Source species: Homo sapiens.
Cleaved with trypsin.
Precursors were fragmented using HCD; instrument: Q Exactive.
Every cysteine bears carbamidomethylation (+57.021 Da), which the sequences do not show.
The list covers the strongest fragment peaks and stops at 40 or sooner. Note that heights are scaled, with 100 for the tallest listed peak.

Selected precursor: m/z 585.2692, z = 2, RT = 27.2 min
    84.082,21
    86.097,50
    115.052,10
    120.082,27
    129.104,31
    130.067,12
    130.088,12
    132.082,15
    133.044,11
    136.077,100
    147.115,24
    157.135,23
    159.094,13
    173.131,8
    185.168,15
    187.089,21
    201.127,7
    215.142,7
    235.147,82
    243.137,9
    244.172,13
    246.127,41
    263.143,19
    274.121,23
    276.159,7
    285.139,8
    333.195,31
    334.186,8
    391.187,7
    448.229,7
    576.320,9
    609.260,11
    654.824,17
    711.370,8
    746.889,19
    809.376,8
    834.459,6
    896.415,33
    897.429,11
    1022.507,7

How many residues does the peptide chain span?
It contains 10 residues.

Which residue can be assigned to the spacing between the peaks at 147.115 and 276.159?
Between the peaks lies a gap of 129.044, matching glutamate (E), for which the residue mass is 129.043.

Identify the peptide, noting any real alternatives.
SWSSLSMDEK (confidence 99%)

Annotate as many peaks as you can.
84.082 K-17 immonium, 86.097 L/I immonium, 129.104 y1-18, 130.088 y1-17, 147.115 y1, 159.094 W immonium, 246.127 a2, 274.121 b2, 276.159 y2, 391.187 y3, 609.260 y5, 809.376 y7, 896.415 y8

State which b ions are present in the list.
b2.

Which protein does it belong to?
Cytochrome c oxidase subunit 4 isoform 1, mitochondrial (COX4I1, P13073), residues 69 to 78.

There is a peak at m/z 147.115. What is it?
m/z 147.115 is labelled y1, which refers to the last residue (K), charge 1+.